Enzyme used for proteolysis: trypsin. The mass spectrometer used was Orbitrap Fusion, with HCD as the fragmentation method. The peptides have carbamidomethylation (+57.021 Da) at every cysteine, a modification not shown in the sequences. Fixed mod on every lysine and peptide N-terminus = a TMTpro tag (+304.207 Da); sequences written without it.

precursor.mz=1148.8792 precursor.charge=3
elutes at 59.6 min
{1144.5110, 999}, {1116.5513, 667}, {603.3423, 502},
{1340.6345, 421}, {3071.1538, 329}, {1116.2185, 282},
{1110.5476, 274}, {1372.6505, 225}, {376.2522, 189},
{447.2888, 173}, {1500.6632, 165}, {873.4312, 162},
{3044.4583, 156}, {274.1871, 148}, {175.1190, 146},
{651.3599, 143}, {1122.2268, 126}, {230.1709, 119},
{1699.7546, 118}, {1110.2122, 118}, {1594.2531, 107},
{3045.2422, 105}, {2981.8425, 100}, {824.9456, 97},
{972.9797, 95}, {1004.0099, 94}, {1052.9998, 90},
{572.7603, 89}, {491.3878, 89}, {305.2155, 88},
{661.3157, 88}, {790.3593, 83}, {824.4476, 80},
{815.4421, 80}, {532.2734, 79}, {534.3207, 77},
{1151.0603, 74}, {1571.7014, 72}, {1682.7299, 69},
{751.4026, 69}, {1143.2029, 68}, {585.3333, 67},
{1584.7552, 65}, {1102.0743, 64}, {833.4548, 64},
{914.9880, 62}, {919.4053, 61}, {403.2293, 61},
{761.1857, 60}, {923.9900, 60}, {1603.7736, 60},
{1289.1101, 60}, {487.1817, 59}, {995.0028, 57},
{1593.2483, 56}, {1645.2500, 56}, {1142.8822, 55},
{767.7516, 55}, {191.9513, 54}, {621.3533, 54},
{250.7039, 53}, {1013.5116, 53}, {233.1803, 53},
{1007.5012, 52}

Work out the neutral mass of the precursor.
The calculation (m/z − 1.00728) × 3 returns 3443.616 Da.

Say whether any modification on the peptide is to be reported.
Yes (phosphorylation on S4).

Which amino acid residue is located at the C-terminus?
That is arginine (R).

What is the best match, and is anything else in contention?
AASS(ph)PAKAEEDQACPVPQEEEEEVR (99%)

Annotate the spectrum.
y1 at 175.1190, y2 at 274.1871, y3 at 403.2293, y4 at 532.2734, y5 at 661.3157, y6 at 790.3593, y7 at 919.4053, y9 at 1144.5110, y9 2+ at 572.7603, y11 at 1340.6345, y12 at 1500.6632, y13 at 1571.7014, y14 at 1699.7546, y21 2+ at 1372.6505, b1 at 376.2522, b2 at 447.2888, b3 at 534.3207, b7 2+ at 651.3599, b9 2+ at 751.4026, b11 2+ at 873.4312, b13 2+ at 972.9797, b14 2+ at 1052.9998, b16 2+ at 1151.0603, y14-NH3 at 1682.7299, b4-H3PO4 at 603.3423, b11-H3PO4 2+ at 824.4476, b13-H3PO4 2+ at 923.9900, b14-H3PO4 2+ at 1004.0099, b16-H3PO4 2+ at 1102.0743, precursor-H3PO4 3+ at 1116.2185, precursor-H2O 3+ at 1142.8822, precursor-NH3 3+ at 1143.2029, tag ion at 305.2155, b11-H3PO4 2+ isotope at 824.9456, precursor-H3PO4 3+ isotope at 1116.5513

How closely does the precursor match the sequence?
We calculate m/z 1148.8756, so the error is +3.2 ppm.

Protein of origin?
Adiponectin receptor protein 1 (Adipor1, Q91VH1), residues 41 to 65.

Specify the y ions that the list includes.
y1, y2, y3, y4, y5, y6, y7, y9, y11, y12, y13, y14 and y21.